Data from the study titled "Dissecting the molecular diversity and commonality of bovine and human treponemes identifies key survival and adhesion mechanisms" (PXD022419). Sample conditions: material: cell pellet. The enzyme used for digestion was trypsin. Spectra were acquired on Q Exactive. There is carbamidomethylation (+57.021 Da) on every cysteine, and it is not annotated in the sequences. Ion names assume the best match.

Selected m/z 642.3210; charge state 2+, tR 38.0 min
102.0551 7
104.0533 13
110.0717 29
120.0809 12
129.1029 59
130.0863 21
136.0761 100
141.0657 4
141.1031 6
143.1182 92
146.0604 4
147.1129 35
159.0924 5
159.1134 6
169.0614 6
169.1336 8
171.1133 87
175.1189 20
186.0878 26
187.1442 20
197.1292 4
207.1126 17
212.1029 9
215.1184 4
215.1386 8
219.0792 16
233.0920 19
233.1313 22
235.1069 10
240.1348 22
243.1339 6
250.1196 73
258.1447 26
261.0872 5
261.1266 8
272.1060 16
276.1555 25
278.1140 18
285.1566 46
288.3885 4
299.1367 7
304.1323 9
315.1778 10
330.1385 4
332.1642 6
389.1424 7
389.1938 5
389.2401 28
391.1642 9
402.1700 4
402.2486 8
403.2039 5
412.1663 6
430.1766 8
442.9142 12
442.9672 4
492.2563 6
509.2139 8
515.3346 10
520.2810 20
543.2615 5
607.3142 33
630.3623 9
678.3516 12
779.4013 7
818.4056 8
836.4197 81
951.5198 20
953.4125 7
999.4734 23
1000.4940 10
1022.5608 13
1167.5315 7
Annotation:
- y1, 147.1129
- y2, 276.1555
- y3, 389.2401
- y4, 520.2810
- y5, 607.3142
- y6, 678.3516
- y7, 779.4013
- y8, 836.4197
- b2, 171.1133
- b3, 285.1566
- y1-H2O, 129.1029
- y1-NH3, 130.0863
- y2-H2O, 258.1447
- y8-H2O, 818.4056
- y11-NH3, 1167.5315
- a2, 143.1182
- internal-AN, 186.0878
- internal-LE-CO, 215.1386
- internal-SM, 219.0792
- internal-LE, 243.1339
- internal-NY-CO, 250.1196
- internal-NY, 278.1140
- internal-SML, 332.1642
- internal-TASM, 391.1642
- internal-ASML, 403.2039
- imm(E), 102.0551
- imm(M), 104.0533
- imm(Y), 136.0761
Candidate sequences:
1. VANYGTASMLEK | 99%
Modifications: none; Matched intensity: 66%; Backbone bonds with an ion: 10 of 11; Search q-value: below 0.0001